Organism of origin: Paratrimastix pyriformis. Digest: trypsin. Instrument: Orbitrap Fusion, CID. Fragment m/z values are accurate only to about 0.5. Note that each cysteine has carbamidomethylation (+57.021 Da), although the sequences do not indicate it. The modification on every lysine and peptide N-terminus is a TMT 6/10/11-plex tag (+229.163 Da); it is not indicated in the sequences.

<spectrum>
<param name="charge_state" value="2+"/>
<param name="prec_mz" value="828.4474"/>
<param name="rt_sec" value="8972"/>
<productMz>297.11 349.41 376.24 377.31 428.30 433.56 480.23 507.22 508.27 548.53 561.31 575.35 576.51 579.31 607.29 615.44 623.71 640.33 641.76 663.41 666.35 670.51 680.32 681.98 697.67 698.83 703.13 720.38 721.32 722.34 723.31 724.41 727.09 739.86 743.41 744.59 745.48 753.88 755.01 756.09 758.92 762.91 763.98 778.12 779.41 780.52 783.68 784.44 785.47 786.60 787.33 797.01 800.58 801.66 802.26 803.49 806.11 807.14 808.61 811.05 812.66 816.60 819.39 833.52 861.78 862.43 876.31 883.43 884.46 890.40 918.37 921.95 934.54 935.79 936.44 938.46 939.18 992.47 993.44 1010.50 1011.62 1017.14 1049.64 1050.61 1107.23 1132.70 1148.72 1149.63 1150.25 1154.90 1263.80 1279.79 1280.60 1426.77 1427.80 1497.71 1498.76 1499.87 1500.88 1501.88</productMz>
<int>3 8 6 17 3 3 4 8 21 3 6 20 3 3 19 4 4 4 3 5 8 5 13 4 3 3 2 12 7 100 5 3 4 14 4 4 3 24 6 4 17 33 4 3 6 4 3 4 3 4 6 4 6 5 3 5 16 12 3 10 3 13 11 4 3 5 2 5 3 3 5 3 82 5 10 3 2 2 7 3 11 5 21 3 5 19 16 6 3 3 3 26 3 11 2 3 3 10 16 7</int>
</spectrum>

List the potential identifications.
#1 FMVDTIGRPIFM (confidence 99%)

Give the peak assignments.
297.11 y2, 507.22 y4, 663.41 y5, 720.38 y6, 833.52 y7, 934.54 y8, 1049.64 y9, 1148.72 y10, 1279.79 y11, 377.31 b1, 508.27 b2, 607.29 b3, 722.34 b4, 936.44 b6, 993.44 b7, 680.32 b10 2+, 753.88 b11 2+, 816.60 y7-NH3, 1132.70 b8-NH3, 480.23 a2, 579.31 a3, 819.39 p-H2O 2+, 721.32 y6 iso1, 723.31 b4 iso1, 1050.61 y9 iso1, 1280.60 y11 iso1

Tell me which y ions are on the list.
y2, y4, y5, y6, y7, y8, y9, y10 and y11.

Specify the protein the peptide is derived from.
asparagine--tRNA ligase (PAPYR_7293, A0ABQ8UDE5), residues 418 to 429.

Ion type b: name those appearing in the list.
b1, b2, b3, b4, b6, b7, b10 and b11.